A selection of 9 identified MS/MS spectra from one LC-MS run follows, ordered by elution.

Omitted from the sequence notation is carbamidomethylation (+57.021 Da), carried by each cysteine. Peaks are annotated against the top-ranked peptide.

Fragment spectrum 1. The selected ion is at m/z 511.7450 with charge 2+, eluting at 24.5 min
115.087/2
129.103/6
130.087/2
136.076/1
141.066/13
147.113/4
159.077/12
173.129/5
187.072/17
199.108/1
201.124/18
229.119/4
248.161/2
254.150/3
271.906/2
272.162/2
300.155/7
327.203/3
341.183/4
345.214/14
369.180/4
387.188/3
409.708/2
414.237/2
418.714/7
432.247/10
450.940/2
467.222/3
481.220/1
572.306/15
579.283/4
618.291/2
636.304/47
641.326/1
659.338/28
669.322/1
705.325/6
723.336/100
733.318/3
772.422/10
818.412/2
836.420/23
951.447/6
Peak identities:
y1+ +K: 147.11
y2+ +T: 248.16
y3+ +P: 345.21
y4+ +S: 432.25
y5+ +M[Oxidation]: 579.28
y6+ +G: 636.30
y7+ +S: 723.34
y8+ +L: 836.42
y8++: 418.71
y9+ +D: 951.45
b2+ +AD: 187.07
b3+ +L: 300.16
b4+ +S: 387.19
y1-H2O+: 129.10
y1-NH3+: 130.09
y3-H2O+: 327.20
y4-H2O+: 414.24
y6-CH4SO+: 572.31
y6-H2O+: 618.29
y7-CH4SO+: 659.34
y7-H2O+: 705.33
y8-CH4SO+: 772.42
y8-H2O+: 818.41
y8-H2O++: 409.71
y9-H2O++: 467.22
b4-H2O+: 369.18
a2+: 159.08
a3+: 272.16
LS-CO internal: 173.13
PT internal: 199.11
LS internal: 201.12
DL internal: 229.12
First choice: ADLSGM[Oxidation]SPTK
ID confidence: 99%
Alternatives: none
Theoretical neutral mass: 1021.4750 Da; Protein: Serpin B11 (SERPINB11, Q96P15); Taxon: Homo sapiens; Order taken from the database: none

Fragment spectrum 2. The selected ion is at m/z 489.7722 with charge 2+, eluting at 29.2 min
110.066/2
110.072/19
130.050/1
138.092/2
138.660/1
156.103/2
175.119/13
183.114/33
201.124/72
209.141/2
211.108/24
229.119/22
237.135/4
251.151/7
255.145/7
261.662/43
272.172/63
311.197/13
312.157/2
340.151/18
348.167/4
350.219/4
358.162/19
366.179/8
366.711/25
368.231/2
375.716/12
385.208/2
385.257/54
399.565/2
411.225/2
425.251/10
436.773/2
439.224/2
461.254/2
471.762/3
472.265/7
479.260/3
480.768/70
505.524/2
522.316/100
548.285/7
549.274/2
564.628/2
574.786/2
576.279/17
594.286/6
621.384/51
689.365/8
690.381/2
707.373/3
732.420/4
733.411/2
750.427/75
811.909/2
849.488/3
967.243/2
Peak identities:
y1+ +R: 175.12
y2+ +P: 272.17
y3+ +L: 385.26
y4+ +H: 522.32
y4++: 261.66
y5+ +V: 621.38
y5++: 311.20
y6+ +E: 750.43
y6++: 375.72
y7+ +V: 849.49
y7++: 425.25
b2+ +EV: 229.12
b3+ +E: 358.16
b5+ +VH: 594.29
b6+ +L: 707.37
y2-NH3+: 255.15
y3-NH3+: 368.23
y6-H2O+: 732.42
y6-H2O++: 366.71
b2-H2O+: 211.11
b3-H2O+: 340.15
b4-H2O+: 439.22
b5-H2O+: 576.28
b6-H2O+: 689.37
a2+: 201.12
parent-H2O++: 480.77
VH-CO internal: 209.14
VH internal: 237.14
HL internal: 251.15
EVH-H2O internal: 348.17
VHL internal: 350.22
EVH internal: 366.18
EVHL internal: 479.26
immonium H: 110.07
First choice: EVEVHLPR
ID confidence: 99%
Alternatives: none
Theoretical neutral mass: 977.5294 Da; Protein: Serpin B11 (SERPINB11, Q96P15); Taxon: Homo sapiens; Order taken from the database: none

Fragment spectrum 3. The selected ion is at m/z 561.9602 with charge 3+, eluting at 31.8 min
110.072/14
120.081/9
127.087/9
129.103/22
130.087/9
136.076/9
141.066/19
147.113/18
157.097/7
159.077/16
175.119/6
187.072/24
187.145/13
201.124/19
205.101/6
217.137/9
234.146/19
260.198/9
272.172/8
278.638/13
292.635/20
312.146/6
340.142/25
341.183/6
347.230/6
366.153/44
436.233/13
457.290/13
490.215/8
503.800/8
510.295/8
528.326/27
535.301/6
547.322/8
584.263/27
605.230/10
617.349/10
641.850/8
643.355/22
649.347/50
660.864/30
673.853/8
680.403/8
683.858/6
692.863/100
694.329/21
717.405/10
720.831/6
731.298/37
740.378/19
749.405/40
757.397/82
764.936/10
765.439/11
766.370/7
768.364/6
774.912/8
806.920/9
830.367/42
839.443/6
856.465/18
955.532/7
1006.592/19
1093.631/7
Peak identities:
y1+ +K: 147.11
y2+ +S: 234.15
y3+ +L: 347.23
y4+ +Y: 510.30
y6+ +GL: 680.40
y9+ +PTK: 1006.59
y9++: 503.80
y10+ +S: 1093.63
y10++: 547.32
y12++ +GM[Oxidation]: 649.35
y13++ +S: 692.86
y14++ +L: 749.41
y15++ +D: 806.92
b2+ +AD: 187.07
y1-H2O+: 129.10
y1-NH3+: 130.09
y12-CH4SO++: 617.35
y13-CH4SO++: 660.86
y13-H2O++: 683.86
y14-CH4SO++: 717.41
a2+: 159.08
immonium Y: 136.08
First choice: ADLSGM[Oxidation]SPTKGLYLSK
ID confidence: 99%
Alternatives: none
Theoretical neutral mass: 1682.8549 Da; Protein: Serpin B11 (SERPINB11, Q96P15); Taxon: Homo sapiens; Order taken from the database: G5-M6, P8-K10, G11-L12

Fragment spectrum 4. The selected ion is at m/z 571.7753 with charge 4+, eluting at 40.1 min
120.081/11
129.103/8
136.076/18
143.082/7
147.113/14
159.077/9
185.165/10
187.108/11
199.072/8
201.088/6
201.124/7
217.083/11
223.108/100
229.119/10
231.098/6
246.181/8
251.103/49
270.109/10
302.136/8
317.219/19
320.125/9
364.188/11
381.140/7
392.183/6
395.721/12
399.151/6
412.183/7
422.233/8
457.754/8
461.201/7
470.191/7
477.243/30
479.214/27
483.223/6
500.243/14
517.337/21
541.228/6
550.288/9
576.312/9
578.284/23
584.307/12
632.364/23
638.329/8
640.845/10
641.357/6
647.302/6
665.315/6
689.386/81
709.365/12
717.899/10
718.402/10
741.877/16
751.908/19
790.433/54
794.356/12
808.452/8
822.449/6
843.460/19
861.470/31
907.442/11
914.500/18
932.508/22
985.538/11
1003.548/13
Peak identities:
y1+ +K: 147.11
y2+ +V: 246.18
y3+ +A: 317.22
y5+ +SI: 517.34
y6+ +D: 632.36
y7+ +G: 689.39
y8+ +T: 790.43
y8++: 395.72
y9+ +A: 861.47
y10+ +A: 932.51
y11+ +A: 1003.55
b2+ +SY: 251.10
b3+ +L: 364.19
b4+ +D: 479.21
b5+ +V: 578.28
b6+ +S: 665.32
b7+ +E: 794.36
y1-H2O+: 129.10
y9-H2O+: 843.46
y9-H2O++: 422.23
y10-H2O+: 914.50
y10-H2O++: 457.75
y11-H2O+: 985.54
b4-H2O+: 461.20
b6-H2O+: 647.30
a2+: 223.11
a5+: 550.29
AA internal: 143.08
GT internal: 159.08
VS internal: 187.11
SE-H2O internal: 199.07
EA internal: 201.09
SI internal: 201.12
SE internal: 217.08
LD internal: 229.12
TE internal: 231.10
DVS internal: 302.14
YLD internal: 392.18
immonium Y: 136.08
First choice: SYLDVSEEGTEAAAATGDSIAVK
ID confidence: 99%
Alternatives: none
Theoretical neutral mass: 2283.0754 Da; Protein: Serpin B11 (SERPINB11, Q96P15); Taxon: Homo sapiens; Order taken from the database: S1-Y2, E8-A12, S19-I20

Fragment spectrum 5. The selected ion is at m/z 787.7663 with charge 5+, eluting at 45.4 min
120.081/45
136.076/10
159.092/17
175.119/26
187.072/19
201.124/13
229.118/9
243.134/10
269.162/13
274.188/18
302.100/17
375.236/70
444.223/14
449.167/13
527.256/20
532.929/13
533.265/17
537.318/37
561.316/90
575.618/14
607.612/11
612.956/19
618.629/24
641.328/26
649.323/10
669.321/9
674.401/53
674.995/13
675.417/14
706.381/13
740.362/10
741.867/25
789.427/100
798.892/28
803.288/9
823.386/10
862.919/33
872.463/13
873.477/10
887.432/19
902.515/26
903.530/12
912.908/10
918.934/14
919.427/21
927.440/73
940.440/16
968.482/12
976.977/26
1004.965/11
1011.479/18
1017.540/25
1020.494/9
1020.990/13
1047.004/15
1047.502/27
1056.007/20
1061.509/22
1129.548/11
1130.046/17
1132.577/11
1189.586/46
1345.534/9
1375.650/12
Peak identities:
y1+ +R: 175.12
y2+ +V: 274.19
y3+ +T: 375.24
y4+ +W: 561.32
y5+ +L: 674.40
y6+ +D: 789.43
y7+ +L: 902.52
y8+ +D: 1017.54
y9+ +D: 1132.58
y10+ +G: 1189.59
y12+ +GE: 1375.65
b6+: 740.36
b7+ +F: 887.43
b7++: 444.22
b11++: 641.33
b13++ +SN: 741.87
b14++ +N: 798.89
b14+++: 532.93
b15++ +Q: 862.92
b15+++: 575.62
b16++ +E: 927.44
b16+++: 618.63
b17++ +V: 976.98
b18++ +S: 1020.49
b19++ +A: 1056.01
b20++ +F: 1129.55
b9-H2O++: 527.26
b16-NH3++: 918.93
b18-H2O++: 1011.48
b19-H2O++: 1047.00
b19-NH3++: 1047.50
GE internal: 187.07
LS internal: 201.12
EV internal: 229.12
GED internal: 302.10
FGED internal: 449.17
immonium F: 120.08
immonium W: 159.09
b14+++ 13C: 533.27
b18++ 13C: 1020.99
b20++ 13C: 1130.05
First choice: NLHTHHFPSPLSNNQEVSAFGEDGEGDDLDLWTVR with an M+1 precursor
ID confidence: 90%
Alternatives: none
Theoretical neutral mass: 3932.7990 Da; Protein: Stromal cell-derived factor 2-like protein 1 (SDF2L1, Q9HCN8); Taxon: Homo sapiens; Order taken from the database: N1-H6, P8-L11, S12-N13, G21-D23, G24-E25

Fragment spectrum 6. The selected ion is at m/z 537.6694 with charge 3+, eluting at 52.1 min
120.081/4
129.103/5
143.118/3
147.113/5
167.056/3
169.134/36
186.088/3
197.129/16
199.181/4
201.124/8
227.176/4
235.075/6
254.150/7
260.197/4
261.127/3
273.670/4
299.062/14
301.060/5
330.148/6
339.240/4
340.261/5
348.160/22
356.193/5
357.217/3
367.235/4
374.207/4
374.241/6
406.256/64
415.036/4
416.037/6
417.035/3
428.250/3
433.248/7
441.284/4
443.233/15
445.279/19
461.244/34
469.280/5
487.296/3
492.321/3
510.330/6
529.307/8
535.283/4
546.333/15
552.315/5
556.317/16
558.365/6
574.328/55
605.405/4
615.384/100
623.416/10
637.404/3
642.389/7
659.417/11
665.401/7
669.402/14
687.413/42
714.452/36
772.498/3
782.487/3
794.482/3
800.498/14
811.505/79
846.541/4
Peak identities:
y1+ +K: 147.11
y2+ +L: 260.20
y3+ +N: 374.24
y4+ +A: 445.28
y5+ +I: 558.37
y6+ +G: 615.38
y7+ +V: 714.45
y8+ +P: 811.51
y8++: 406.26
b2+ +LS: 201.12
b3+ +M[Oxidation]: 348.16
b4+ +I: 461.24
b5+ +I: 574.33
b6+ +L: 687.41
b7+ +L: 800.50
y1-H2O+: 129.10
y3-NH3+: 357.22
y4-NH3+: 428.25
y8-NH3+: 794.48
b3-H2O+: 330.15
b4-H2O+: 443.23
b5-CH4SO+: 510.33
b5-H2O+: 556.32
b6-CH4SO+: 623.42
b6-H2O+: 669.40
b7-H2O+: 782.49
a4+: 433.25
a5+: 546.33
a6+: 659.42
a7+: 772.50
PV-CO internal: 169.13
AN internal: 186.09
PV internal: 197.13
II-CO internal: 199.18
II internal: 227.18
SM[Oxidation] internal: 235.08
PVG internal: 254.15
M[Oxidation]I internal: 261.13
IIL internal: 340.26
GIAN internal: 356.19
LPVG internal: 367.24
M[Oxidation]IIL internal: 487.30
PVGIAN internal: 552.32
First choice: LSM[Oxidation]IILLPVGIANLK
ID confidence: 99%
Alternatives: none
Theoretical neutral mass: 1609.9841 Da; Protein: Serpin B11 (SERPINB11, Q96P15); Taxon: Homo sapiens; Order taken from the database: L1-S2

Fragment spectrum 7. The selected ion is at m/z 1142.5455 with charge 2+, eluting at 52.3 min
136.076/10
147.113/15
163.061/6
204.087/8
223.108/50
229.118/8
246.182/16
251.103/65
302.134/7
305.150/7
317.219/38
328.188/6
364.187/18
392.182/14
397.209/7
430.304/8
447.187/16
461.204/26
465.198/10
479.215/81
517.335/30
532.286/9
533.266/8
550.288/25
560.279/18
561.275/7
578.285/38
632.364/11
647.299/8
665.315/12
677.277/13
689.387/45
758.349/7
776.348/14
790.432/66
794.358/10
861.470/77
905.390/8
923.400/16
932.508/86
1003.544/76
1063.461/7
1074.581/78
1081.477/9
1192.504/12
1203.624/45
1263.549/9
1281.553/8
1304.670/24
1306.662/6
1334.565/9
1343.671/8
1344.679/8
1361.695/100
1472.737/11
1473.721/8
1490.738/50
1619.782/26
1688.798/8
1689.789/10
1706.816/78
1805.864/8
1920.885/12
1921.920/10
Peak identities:
y1+ +K: 147.11
y2+ +V: 246.18
y3+ +A: 317.22
y4+ +I: 430.30
y5+ +S: 517.34
y6+ +D: 632.36
y7+ +G: 689.39
y8+ +T: 790.43
y9+ +A: 861.47
y10+ +A: 932.51
y11+ +A: 1003.54
y12+ +A: 1074.58
y13+ +E: 1203.62
y14+ +T: 1304.67
y15+ +G: 1361.70
y16+ +E: 1490.74
y17+ +E: 1619.78
y18+ +S: 1706.82
b2+ +SY: 251.10
b3+ +L: 364.19
b4+ +D: 479.22
b5+ +V: 578.29
b6+ +S: 665.32
b7+ +E: 794.36
b8+ +E: 923.40
b10+ +GT: 1081.48
b12+ +EA: 1281.55
y15-NH3+: 1344.68
y16-H2O+: 1472.74
y16-NH3+: 1473.72
y18-H2O+: 1688.80
y18-NH3+: 1689.79
b4-H2O+: 461.20
b6-H2O+: 647.30
b7-H2O+: 776.35
b8-H2O+: 905.39
b10-H2O+: 1063.46
b11-H2O+: 1192.50
b12-H2O+: 1263.55
a2+: 223.11
a5+: 550.29
LD internal: 229.12
DVS internal: 302.13
LDV internal: 328.19
YLD internal: 392.18
immonium Y: 136.08
First choice: SYLDVSEEGTEAAAATGDSIAVK
ID confidence: 99%
Alternatives: none
Theoretical neutral mass: 2283.0754 Da; Protein: Serpin B11 (SERPINB11, Q96P15); Taxon: Homo sapiens; Order taken from the database: S1-Y2

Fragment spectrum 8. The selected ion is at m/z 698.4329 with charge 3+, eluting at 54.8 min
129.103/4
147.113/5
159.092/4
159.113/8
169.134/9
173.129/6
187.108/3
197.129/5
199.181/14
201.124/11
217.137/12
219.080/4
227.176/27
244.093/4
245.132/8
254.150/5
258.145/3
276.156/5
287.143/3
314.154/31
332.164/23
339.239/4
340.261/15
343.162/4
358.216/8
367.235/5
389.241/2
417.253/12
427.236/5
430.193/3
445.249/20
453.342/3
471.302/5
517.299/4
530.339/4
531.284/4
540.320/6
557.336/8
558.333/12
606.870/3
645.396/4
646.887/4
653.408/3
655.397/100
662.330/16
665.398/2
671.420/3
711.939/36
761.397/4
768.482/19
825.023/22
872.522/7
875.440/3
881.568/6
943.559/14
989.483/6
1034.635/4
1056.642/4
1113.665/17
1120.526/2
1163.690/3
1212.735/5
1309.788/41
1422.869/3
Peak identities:
y1+ +K: 147.11
y2+ +E: 276.16
y3+ +I: 389.24
y4+ +Q: 517.30
y5+ +K: 645.40
y7+ +NL: 872.52
y8+ +A: 943.56
y9+ +I: 1056.64
y10+ +G: 1113.67
y10++: 557.34
y11+ +V: 1212.74
y11++: 606.87
y12+ +P: 1309.79
y12++: 655.40
y13+ +L: 1422.87
y13++: 711.94
y14++ +L: 768.48
y15++ +I: 825.02
b2+ +LS: 201.12
b3+ +M: 332.16
b4+ +I: 445.25
b5+ +I: 558.33
b6+ +L: 671.42
y1-H2O+: 129.10
y2-H2O+: 258.15
y12-NH3++: 646.89
b3-H2O+: 314.15
b4-H2O+: 427.24
b5-H2O+: 540.32
b6-H2O+: 653.41
a2+: 173.13
a4+: 417.25
a5+: 530.34
PV-CO internal: 169.13
PV internal: 197.13
II-CO internal: 199.18
MI-CO internal: 217.14
SM internal: 219.08
II internal: 227.18
MI internal: 245.13
PVG internal: 254.15
IIL internal: 340.26
MII internal: 358.22
LPVG internal: 367.24
IILL internal: 453.34
MIIL internal: 471.30
First choice: LSMIILLPVGIANLKQIEK
ID confidence: 99%
Alternatives: none
Theoretical neutral mass: 2092.2694 Da; Protein: Serpin B11 (SERPINB11, Q96P15); Taxon: Homo sapiens; Order taken from the database: L1-S2, N13-L14

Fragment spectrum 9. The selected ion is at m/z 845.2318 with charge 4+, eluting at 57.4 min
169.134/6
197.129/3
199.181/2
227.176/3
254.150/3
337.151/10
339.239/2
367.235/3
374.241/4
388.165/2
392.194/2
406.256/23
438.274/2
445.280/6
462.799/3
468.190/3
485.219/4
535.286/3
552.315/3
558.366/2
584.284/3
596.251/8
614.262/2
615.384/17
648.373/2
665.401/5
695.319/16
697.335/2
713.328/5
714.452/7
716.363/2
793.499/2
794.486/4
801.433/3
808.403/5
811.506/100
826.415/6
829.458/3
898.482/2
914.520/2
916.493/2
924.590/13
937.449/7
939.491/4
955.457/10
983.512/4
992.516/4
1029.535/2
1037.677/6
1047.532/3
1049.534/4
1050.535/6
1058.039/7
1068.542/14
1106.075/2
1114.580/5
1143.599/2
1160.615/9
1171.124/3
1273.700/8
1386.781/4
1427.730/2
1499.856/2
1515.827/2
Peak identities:
y3+ +NLK: 374.24
y4+ +A: 445.28
y5+ +I: 558.37
y6+ +G: 615.38
y7+ +V: 714.45
y8+ +P: 811.51
y8++: 406.26
y9+ +L: 924.59
y9++: 462.80
y10+ +L: 1037.68
b5+: 614.26
b6+ +V: 713.33
b7+ +L: 826.42
b8+ +E: 955.46
b9+ +L: 1068.54
b12+ +PYV: 1427.73
b17++: 992.52
b18++ +M: 1058.04
b19++ +I: 1114.58
b20++ +I: 1171.12
y8-NH3+: 794.49
b3-H2O+: 337.15
b4-H2O+: 468.19
b5-H2O+: 596.25
b6-H2O+: 695.32
b7-H2O+: 808.40
b8-H2O+: 937.45
b9-H2O+: 1050.54
b17-H2O++: 983.51
b18-NH3++: 1049.53
b19-NH3++: 1106.08
PV-CO internal: 169.13
PV internal: 197.13
II-CO internal: 199.18
II internal: 227.18
PVG internal: 254.15
LPVG internal: 367.24
QMQ internal: 388.17
PVGIA internal: 438.27
PQMQ internal: 485.22
PVGIAN internal: 552.32
PQMQV internal: 584.28
First choice: EPQMQVLELPYVNNKLSMIILLPVGIANLK
ID confidence: 99%
Alternatives: none
Theoretical neutral mass: 3376.8866 Da; Protein: Serpin B11 (SERPINB11, Q96P15); Taxon: Homo sapiens; Order taken from the database: E1-Q5, P10-V12, N13-S17, N28-K30

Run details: Species sampled: Homo sapiens. Enzyme: trypsin. How were the ions fragmented? By HCD.